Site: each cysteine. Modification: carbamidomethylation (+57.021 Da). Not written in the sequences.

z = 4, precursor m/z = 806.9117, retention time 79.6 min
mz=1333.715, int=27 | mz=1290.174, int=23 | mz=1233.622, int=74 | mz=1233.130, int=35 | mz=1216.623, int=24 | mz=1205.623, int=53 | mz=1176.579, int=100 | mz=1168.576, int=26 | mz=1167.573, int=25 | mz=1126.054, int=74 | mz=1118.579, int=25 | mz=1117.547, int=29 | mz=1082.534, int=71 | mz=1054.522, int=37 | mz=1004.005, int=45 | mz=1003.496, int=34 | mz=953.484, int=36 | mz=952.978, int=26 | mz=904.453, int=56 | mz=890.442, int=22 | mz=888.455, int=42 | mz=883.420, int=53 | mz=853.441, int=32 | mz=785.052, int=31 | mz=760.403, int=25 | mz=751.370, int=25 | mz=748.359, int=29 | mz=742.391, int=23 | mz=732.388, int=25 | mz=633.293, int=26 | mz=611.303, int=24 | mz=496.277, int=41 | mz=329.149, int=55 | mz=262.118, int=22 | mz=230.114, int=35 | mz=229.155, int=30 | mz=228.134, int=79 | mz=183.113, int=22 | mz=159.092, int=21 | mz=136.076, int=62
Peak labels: 159.092 [W immonium], 228.134 [b2+], 230.114 [int(TQ)], 496.277 [y4+], 611.303 [y5+], 742.391 [b6-H2O+], 748.359 [y6+], 760.403 [b6+], 888.455 [y16++], 904.453 [y8+], 952.978 [y17++], 953.484 [y17++ 13C], 1003.496 [y18++], 1004.005 [y18++ 13C], 1082.534 [y20++], 1117.547 [y21-NH3++], 1118.579 [b10+], 1126.054 [y21++], 1167.573 [y22-H2O++], 1176.579 [y22++], 1205.623 [y11+], 1233.130 [y23++], 1233.622 [y23++ 13C], 1333.715 [y12+]
Possible sequences:
1. INTQW(kyn)LLTSGTTEANAWKSTLVGHDTFTK | highly likely
Modified residues: oxidation to kynurenine on W5
Share of listed intensity explained: 67%
Protein match: Streptavidin (P22629)
Residues: 128-156
Species: Streptomyces avidinii
Order not shown by the fragments: I1-N2, T3-L6, A14-W17, S19-L21, V22-G23, T26-K29

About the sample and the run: Organism(s): Mus musculus. Proteolysis: trypsin. Fragmentation by HCD; spectra measured on Q Exactive.